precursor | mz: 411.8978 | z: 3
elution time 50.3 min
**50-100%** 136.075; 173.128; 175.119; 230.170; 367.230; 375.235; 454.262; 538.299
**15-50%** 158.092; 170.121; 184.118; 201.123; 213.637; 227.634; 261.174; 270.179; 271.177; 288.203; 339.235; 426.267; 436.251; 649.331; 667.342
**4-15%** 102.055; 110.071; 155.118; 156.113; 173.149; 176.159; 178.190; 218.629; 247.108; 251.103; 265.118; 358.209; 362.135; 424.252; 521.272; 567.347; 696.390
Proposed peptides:
- (+229.16)-HSLEYSLR - confident, 99%
PTMs: a TMT 6/10/11-plex tag on the N-terminus | Chemical formula: C52[13C]4H89N14[15N]O16 | Precursor error: -0.0 ppm | Explained intensity: 81% | Protein: Limbic system-associated membrane protein (LSAMP, Q13449) | Order taken from the database: none
Fragment assignments: 102.06 -> imm. E, 110.07 -> imm. H, 136.08 -> imm. Y, 158.09 -> y1-NH3, 173.13 -> internal SL-CO, 175.12 -> y1, 184.12 -> b1++, 201.12 -> internal SL, 218.63 -> b2-H2O++, 227.63 -> b2++, 230.17 -> whole tag, 251.10 -> internal YS, 271.18 -> y2-NH3, 288.20 -> y2, 339.24 -> a1, 358.21 -> y3-NH3, 367.23 -> b1, 375.24 -> y3, 426.27 -> a2, 436.25 -> b2-H2O, 454.26 -> b2, 521.27 -> y4-NH3, 538.30 -> y4, 567.35 -> b3, 649.33 -> y5-H2O, 667.34 -> y5, 696.39 -> b4

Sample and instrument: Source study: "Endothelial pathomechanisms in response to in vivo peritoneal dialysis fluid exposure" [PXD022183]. The origin of the sample is Homo sapiens. Proteins were cut into peptides with trypsin. Spectra were acquired by HCD fragmentation; the instrument was Q Exactive.